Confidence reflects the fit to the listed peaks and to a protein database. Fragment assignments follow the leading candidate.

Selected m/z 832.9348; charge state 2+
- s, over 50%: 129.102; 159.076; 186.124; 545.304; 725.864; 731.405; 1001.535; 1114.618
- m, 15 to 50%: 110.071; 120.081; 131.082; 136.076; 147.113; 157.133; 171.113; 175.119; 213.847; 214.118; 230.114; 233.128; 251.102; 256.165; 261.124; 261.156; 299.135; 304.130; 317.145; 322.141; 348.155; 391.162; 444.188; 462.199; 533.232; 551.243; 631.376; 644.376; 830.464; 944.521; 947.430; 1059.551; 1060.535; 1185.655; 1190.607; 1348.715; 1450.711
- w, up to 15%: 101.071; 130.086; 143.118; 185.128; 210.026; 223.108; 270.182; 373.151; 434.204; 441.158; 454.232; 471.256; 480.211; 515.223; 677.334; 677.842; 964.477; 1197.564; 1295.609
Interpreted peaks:
147.113 → y(1) +K
261.156 → y(2) +N
545.304 → y(5) +GNL
644.376 → y(6) +V
731.405 → y(7) +S
830.464 → y(8) +V
944.521 → y(9) +N
1001.535 → y(10) +G
1114.618 → y(11) +L
1185.655 → y(12) +A
1348.715 → y(13) +Y
159.076 → b(2) +SA
230.114 → b(3) +A
317.145 → b(4) +S
480.211 → b(5) +Y
551.243 → b(6) +A
129.102 → y(1)-H2O
130.086 → y(1)-NH3
471.256 → y(4)-NH3
299.135 → b(4)-H2O
462.199 → b(5)-H2O
533.232 → b(6)-H2O
131.082 → a(2)
143.118 → internal LG-CO
157.133 → internal AL-CO
171.113 → internal LG
185.128 → internal AL
186.124 → internal NV-CO
214.118 → internal NV
223.108 → internal SY-CO
251.102 → internal SY
304.130 → internal ASY-H2O
322.141 → internal ASY
136.076 → immonium Y
Best match: SAASYALGNVSVGNLNK - 0.99
PTMs: none
Monoisotopic mass: 1663.8529 Da
Precursor mass error: +1.3 ppm
Share of listed intensity explained: 66%
Backbone bonds with an ion: 13 of 16
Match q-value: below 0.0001
Protein match: TATA-binding protein interacting (TIP20) domain-containing protein (DPMN_021261, A0A9D4SBN0)
Precursor neutral mass: 1663.855 Da
Order not shown by the fragments: S1-A2, G13-L15

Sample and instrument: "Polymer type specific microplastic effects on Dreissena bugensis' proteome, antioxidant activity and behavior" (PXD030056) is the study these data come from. The sample was sourced from Dreissena rostriformis bugensis. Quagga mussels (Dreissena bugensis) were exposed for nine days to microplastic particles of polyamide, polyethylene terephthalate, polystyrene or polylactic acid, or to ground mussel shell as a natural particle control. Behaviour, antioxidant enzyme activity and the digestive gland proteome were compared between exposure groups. Recorded for this sample: material: digestive gland. The protease here was trypsin. Tandem mass spectra were obtained on Q Exactive HF-X.